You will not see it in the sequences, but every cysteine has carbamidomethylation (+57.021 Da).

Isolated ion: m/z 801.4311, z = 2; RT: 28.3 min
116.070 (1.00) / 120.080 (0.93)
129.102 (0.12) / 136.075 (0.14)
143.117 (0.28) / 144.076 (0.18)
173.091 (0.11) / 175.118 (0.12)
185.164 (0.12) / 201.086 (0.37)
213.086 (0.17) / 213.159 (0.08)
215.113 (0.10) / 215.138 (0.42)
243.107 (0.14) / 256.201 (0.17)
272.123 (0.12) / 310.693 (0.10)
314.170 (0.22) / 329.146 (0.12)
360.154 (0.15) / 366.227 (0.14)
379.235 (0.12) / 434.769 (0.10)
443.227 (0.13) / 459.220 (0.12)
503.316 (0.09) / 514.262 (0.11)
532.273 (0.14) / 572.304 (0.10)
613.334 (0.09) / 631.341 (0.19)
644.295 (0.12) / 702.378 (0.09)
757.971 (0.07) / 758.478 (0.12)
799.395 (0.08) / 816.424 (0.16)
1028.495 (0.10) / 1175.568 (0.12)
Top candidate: EALFAVANPDFVIVP (confidence 99%)
Modifications: none
Elemental formula: C77H116N16O21
Precursor mass error: -1.5 ppm
Backbone bonds with an ion: 10 of 14
Precursor neutral mass: 1600.848 Da
Order taken from the database: E1-A2, F4-A5, P9-D10, V12-I13
Assigned peaks:
- y1, 116.070
- F immonium, 120.080
- a2, 173.091
- int. VI-28, 185.164
- b2, 201.086
- int. PD, 213.086
- int. VI, 213.159
- y2, 215.138
- b3, 314.170
- int. PDF, 360.154
- b4-18, 443.227
- int. PDFV, 459.220
- b5-18, 514.262
- b5, 532.273
- int. PDFVI, 572.304
- b6-18, 613.334
- b6, 631.341
- b7, 702.378
- b8-17, 799.395
- b8, 816.424
- b10, 1028.495
- b11, 1175.568

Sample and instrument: Protease used: trypsin. Which instrument and fragmentation? Q Exactive HF and HCD.